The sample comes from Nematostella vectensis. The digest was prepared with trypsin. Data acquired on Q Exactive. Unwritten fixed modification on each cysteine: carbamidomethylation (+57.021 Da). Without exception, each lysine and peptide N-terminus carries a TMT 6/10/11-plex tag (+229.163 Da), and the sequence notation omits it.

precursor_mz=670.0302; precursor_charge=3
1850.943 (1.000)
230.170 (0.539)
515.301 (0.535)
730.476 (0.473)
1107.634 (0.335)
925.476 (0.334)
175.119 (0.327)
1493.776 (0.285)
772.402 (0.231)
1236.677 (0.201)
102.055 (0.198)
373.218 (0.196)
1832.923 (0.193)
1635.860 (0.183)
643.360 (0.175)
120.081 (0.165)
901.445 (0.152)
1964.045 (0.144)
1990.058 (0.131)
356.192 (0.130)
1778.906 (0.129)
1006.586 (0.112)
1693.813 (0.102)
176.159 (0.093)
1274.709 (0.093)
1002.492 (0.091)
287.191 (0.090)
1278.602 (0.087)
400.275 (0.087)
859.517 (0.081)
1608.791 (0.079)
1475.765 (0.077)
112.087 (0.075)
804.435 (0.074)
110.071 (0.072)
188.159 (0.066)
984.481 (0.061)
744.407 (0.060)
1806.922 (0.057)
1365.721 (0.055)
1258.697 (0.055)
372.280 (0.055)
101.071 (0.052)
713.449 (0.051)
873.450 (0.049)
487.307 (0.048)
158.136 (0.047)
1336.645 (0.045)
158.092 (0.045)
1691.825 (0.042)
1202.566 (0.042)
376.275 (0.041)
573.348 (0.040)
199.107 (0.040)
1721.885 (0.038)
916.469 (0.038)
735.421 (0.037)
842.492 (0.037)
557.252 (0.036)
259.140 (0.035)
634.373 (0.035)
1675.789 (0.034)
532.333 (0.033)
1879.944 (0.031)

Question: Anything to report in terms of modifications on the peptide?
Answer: No modification to report.

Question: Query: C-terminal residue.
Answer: R, that is, arginine.

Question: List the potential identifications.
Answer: GLDQEETFEKPTR - near certain, 99%

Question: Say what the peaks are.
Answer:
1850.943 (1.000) [?]
230.170 (0.539) [tag ion]
515.301 (0.535) [b3]
730.476 (0.473) [y4]
1107.634 (0.335) [y7]
925.476 (0.334) [?]
175.119 (0.327) [y1]
1493.776 (0.285) [y10]
772.402 (0.231) [b5]
1236.677 (0.201) [y8]
102.055 (0.198) [Imm-E]
373.218 (0.196) [y3]
1832.923 (0.193) [?]
1635.860 (0.183) [b10]
643.360 (0.175) [b4]
120.081 (0.165) [Imm-F]
901.445 (0.152) [b6]
1964.045 (0.144) [?]
1990.058 (0.131) [?]
356.192 (0.130) [y3-NH3]
1778.906 (0.129) [?]
1006.586 (0.112) [y6]
1693.813 (0.102) [?]
176.159 (0.093) [?]
1274.709 (0.093) [?]
1002.492 (0.091) [b7]
287.191 (0.090) [b1]
1278.602 (0.087) [b9]
400.275 (0.087) [b2]
859.517 (0.081) [y5]
1608.791 (0.079) [y11]
1475.765 (0.077) [y10-H2O]
112.087 (0.075) [Imm-R-NH3]
804.435 (0.074) [?]
110.071 (0.072) [?]
188.159 (0.066) [?]
984.481 (0.061) [b7-H2O]
744.407 (0.060) [a5]
1806.922 (0.057) [?]
1365.721 (0.055) [y9]
1258.697 (0.055) [?]
372.280 (0.055) [a2]
101.071 (0.052) [Imm-Q]
713.449 (0.051) [y4-NH3]
873.450 (0.049) [a6]
487.307 (0.048) [a3]
158.136 (0.047) [?]
1336.645 (0.045) [?]
158.092 (0.045) [y1-NH3]
1691.825 (0.042) [?]
1202.566 (0.042) [?]
376.275 (0.041) [?]
573.348 (0.040) [?]
199.107 (0.040) [internal PT]
1721.885 (0.038) [y12]
916.469 (0.038) [?]
735.421 (0.037) [internal TFEK]
842.492 (0.037) [y5-NH3]
557.252 (0.036) [?]
259.140 (0.035) [y2-NH3]
634.373 (0.035) [internal FEK]
1675.789 (0.034) [?]
532.333 (0.033) [?]
1879.944 (0.031) [?]

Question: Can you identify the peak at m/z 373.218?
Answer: The peak at m/z 373.218 is the ion y3, which here means the last 3 residues (PTR), charge 1+.

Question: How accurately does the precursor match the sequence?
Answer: Error in ppm: +0.5 (calculated m/z 670.0299).

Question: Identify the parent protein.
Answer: DNA-directed RNA polymerase subunit beta (NEMVEDRAFT_v1g189883, A7SHD8), residues 826 to 838.